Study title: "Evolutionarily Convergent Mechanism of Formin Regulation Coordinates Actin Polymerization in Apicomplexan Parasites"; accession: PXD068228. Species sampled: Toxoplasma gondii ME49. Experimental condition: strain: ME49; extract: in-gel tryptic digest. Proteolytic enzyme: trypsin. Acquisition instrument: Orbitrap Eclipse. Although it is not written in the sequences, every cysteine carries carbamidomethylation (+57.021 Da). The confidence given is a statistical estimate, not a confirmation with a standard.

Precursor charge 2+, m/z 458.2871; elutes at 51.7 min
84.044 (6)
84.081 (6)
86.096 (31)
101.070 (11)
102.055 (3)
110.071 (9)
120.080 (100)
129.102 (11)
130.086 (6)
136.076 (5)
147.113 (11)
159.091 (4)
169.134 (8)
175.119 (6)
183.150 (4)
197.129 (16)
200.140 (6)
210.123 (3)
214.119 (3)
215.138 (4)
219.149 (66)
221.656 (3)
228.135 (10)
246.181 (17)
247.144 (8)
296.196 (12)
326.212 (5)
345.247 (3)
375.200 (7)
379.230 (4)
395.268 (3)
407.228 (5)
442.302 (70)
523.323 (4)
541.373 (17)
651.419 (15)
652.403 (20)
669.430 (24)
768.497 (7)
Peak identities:
147.113  y1 +K
246.181  y2 +V
345.247  y3 +V
442.302  y4 +P
221.656  y4(2+)
541.373  y5 +V
669.430  y6 +Q
768.497  y7 +V
247.144  b2 +FV
375.200  b3 +Q
129.102  y1-H2O
130.086  y1-NH3
652.403  y6-NH3
219.149  a2
169.134  VP-CO internal
197.129  VP internal
200.140  VQ-CO internal
228.135  VQ internal
296.196  VPV internal
395.268  VPVV internal
84.044  Imm-Q-NH3
84.081  Imm-K-NH3
101.070  Imm-Q
120.080  Imm-F
Sequence: FVQVPVVK, near certain
Mods: none
Formula: C45H74N10O10
Theoretical neutral mass: 914.5589 Da
Bond coverage: 7 of 7
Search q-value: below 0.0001
Protein's organism: Toxoplasma gondii
Precursor neutral mass: 914.560 Da
Residues the ladder does not order: none